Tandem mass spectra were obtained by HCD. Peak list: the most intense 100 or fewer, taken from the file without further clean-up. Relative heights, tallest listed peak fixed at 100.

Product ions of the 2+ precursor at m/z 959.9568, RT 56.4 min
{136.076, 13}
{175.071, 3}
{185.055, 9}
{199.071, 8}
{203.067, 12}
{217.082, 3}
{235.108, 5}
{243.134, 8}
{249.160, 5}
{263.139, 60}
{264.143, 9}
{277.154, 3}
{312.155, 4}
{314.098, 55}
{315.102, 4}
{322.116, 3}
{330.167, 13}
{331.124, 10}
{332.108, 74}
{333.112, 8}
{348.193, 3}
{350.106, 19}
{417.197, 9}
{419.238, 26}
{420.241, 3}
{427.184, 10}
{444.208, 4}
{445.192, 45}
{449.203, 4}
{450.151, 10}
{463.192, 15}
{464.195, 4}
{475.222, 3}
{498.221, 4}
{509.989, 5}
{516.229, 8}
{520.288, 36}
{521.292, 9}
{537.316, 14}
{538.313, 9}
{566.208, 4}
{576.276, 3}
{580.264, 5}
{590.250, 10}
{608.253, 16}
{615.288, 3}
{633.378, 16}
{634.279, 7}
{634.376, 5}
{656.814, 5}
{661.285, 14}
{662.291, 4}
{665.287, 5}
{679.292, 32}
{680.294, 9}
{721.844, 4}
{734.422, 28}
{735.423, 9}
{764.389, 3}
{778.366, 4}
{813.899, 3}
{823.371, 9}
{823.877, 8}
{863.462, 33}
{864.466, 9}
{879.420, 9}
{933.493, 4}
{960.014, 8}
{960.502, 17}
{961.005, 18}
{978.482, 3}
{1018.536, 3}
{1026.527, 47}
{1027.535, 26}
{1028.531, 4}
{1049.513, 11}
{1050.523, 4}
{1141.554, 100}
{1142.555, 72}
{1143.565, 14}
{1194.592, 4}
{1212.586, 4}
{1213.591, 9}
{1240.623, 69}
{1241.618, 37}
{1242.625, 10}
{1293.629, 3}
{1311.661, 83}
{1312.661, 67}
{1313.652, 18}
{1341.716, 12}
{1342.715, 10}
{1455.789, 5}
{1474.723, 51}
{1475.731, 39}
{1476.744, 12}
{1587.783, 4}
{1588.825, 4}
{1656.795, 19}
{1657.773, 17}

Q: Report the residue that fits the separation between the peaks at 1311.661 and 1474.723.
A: gap=163.062; residue=tyrosine (Y); residue mass=163.063

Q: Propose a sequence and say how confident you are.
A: DSQ[Deamidated]LYAVDYETLTRPF
How sure: firm
Alternative assignments: nothing close

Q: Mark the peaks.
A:
263.14  y2
419.24  y3
520.29  y4
633.38  y5
734.42  y6
863.46  y7
1026.53  y8
1141.55  y9
1240.62  y10
1311.66  y11
1474.72  y12
203.07  b2
332.11  b3
445.19  b4
608.25  b5
679.29  b6
778.37  b7
1656.80  b14
185.06  b2-H2O
314.10  b3-H2O
427.18  b4-H2O
590.25  b5-H2O
661.29  b6-H2O
175.07  a2
417.20  a4
580.26  a5
199.07  SQ[Deamidated]-H2O internal
217.08  SQ[Deamidated] internal
235.11  YA internal
243.13  Q[Deamidated]L internal
249.16  LY-CO internal
277.15  LY internal
312.16  SQ[Deamidated]L-H2O internal
330.17  SQ[Deamidated]L internal
348.19  LYA internal
449.20  YAVD internal
136.08  Y immonium
264.14  y2+i
315.10  b3-H2O+i
333.11  b3+i
420.24  y3+i
521.29  y4+i
634.38  y5+i
662.29  b6-H2O+i
680.29  b6+i
735.42  y6+i
864.47  y7+i
1027.54  y8+i
1028.53  y8+2i
1142.56  y9+i
1143.57  y9+2i
1241.62  y10+i
1242.63  y10+2i
1312.66  y11+i
1475.73  y12+i
1476.74  y12+2i

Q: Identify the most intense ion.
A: The ion y9 gives the peak at m/z 1141.554; it corresponds to the last 9 residues (DYETLTRPF), charge 1+.

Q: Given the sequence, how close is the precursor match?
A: Calculated m/z 959.9571 implies an error of -0.3 ppm.

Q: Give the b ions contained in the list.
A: b2, b3, b4, b5, b6, b7 and b14.

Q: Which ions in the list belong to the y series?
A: y2, y3, y4, y5, y6, y7, y8, y9, y10, y11 and y12.